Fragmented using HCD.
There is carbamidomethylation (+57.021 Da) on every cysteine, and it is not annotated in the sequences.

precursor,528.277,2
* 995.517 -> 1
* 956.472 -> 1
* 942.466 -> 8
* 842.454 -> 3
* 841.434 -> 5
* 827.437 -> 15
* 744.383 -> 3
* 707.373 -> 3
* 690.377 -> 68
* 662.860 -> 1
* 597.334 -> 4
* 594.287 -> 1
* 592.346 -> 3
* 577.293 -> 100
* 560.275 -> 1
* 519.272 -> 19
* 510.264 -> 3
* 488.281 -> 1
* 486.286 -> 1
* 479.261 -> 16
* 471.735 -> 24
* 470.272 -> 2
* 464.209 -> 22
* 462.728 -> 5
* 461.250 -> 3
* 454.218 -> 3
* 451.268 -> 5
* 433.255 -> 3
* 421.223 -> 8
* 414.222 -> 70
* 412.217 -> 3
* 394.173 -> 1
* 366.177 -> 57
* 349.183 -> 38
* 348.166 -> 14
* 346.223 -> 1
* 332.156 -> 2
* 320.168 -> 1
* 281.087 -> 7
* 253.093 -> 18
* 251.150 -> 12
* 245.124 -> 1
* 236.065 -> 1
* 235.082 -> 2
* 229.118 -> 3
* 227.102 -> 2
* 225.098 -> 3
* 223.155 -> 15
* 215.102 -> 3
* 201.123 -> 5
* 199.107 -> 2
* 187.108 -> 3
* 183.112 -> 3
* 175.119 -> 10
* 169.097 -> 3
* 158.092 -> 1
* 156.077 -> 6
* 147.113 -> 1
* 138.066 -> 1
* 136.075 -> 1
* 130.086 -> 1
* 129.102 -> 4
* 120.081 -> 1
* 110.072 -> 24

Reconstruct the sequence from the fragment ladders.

Charge 2+ and m/z 528.277 put the neutral mass of the precursor at 1054.539 Da.

y-ion ladder, read starting at the C-terminus, from H2O plus a proton (19.018):
y1 175.119: +156.101 = R
y3 349.183: +174.064 = a gap consistent with S + S
y4 464.209: +115.026 = D
y5 577.293: +113.084 = L/I
y6 690.377: +113.084 = L/I
y7 827.437: +137.060 = H
y8 942.466: +115.029 = D
Step from the final y ion to the whole peptide (MH+): 113.08 = L/I

The b-ion series, read from the N-terminus, with a start of 1.007 (one proton):
b2 229.118: +228.111 = possibly D + L/I, or E + V, or M + P (order not shown)
b3 366.177: +137.059 = H
b4 479.261: +113.084 = L/I
b5 592.346: +113.085 = L/I
b6 707.373: +115.027 = D
What is left from the last b ion to MH+ less water: 330.16 = unidentified residues

Together the steps give LDHLLD[174.064 Da]R, with each open stretch written as its mass. L = Leu or Ile.

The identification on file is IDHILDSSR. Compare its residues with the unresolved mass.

- SS: calculated 174.064, observed 174.064
Calculated mass 1054.541 Da; observed 1054.539 Da.

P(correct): 0.99
Fragment annotation:
110.072	immonium H
158.092	y1-NH3
175.119	y1
201.123	a2
223.155	HI-CO internal
225.098	DH-CO internal
229.118	b2
245.124	y2-NH3
251.150	HI internal
253.093	DH internal
332.156	y3-NH3
348.166	b3-H2O
349.183	y3
366.177	b3
414.222	y7^2+
451.268	a4
461.250	b4-H2O
462.728	y8-H2O^2+
464.209	y4
471.735	y8^2+
479.261	b4
519.272	prec-H2O^2+
577.293	y5
592.346	b5
690.377	y6
707.373	b6
827.437	y7
942.466	y8